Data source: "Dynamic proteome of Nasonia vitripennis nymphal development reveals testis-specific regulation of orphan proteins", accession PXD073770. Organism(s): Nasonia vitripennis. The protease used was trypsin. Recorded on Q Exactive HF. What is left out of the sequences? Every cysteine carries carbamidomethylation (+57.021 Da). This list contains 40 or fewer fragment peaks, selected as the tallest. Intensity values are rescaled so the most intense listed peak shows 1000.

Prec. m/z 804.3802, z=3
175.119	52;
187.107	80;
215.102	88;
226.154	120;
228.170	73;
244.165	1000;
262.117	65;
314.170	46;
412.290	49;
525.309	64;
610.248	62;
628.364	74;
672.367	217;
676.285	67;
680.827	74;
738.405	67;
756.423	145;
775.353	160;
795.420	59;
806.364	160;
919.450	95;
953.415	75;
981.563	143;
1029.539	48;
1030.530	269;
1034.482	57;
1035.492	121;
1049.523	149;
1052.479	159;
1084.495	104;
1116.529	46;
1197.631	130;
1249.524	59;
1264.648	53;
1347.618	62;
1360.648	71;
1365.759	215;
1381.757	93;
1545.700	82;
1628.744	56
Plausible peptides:
* DVVKT[+79.9663]PDEVADLPVHEEVDPK: 80%
Marked peaks: 244.17: y2, 1049.52: y9, 215.10: b2, 314.17: b3, 1249.52: b11, 1084.50: b19 2+, 226.15: y2-H2O, 1264.65: b12-H3PO4, 187.11: a2